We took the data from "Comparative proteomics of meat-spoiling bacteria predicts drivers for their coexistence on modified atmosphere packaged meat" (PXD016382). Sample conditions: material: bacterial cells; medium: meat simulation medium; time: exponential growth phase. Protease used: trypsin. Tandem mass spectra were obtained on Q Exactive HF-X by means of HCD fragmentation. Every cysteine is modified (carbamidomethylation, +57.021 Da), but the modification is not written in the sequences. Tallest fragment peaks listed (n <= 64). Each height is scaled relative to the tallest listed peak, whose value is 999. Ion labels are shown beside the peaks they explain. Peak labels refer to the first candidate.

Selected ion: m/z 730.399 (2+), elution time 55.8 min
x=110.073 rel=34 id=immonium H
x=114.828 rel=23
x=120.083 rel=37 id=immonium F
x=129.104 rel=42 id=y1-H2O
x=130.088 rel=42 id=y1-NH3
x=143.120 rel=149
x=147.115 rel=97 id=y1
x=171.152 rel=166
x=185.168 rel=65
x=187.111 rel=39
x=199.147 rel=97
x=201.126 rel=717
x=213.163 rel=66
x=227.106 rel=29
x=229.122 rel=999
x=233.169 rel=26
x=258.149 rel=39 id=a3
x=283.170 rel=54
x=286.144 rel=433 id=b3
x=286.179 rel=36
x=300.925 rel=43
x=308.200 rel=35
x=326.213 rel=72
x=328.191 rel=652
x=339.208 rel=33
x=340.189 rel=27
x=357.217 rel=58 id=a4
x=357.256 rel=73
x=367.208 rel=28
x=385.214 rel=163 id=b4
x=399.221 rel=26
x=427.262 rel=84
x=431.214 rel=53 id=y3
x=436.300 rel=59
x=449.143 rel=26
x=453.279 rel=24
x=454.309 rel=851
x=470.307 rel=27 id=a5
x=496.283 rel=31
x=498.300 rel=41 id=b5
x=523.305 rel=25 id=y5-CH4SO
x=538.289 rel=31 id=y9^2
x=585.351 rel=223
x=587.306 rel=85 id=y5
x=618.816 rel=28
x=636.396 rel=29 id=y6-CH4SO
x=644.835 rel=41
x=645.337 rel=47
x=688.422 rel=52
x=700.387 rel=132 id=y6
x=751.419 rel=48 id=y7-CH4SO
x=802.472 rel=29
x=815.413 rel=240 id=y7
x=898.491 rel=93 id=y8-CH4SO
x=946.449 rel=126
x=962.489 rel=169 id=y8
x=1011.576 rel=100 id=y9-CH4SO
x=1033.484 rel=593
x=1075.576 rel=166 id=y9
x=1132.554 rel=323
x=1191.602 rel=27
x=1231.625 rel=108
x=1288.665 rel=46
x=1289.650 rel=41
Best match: GDLVLFDLGVM[Oxidation]HK, near certain
Formula: C66H106N16O19S | Monoisotopic mass: 1458.7541 Da | Intensity explained: 26% | Bond coverage: 8 of 12 | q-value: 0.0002 | Observed mass: 1458.783 Da | Order taken from the database: G1-L3, G9-V10, M11-H12
Apparently also in the isolation window: DIVVSMDDMPPLK, charge 2, m/z 730.37; its peaks: b2 229.122, b3 328.191, y3 357.256, b4 427.262, y4 454.309, y5 585.351, b6 645.337, y8 946.449, y9 1033.484, y10 1132.554, y11 1231.625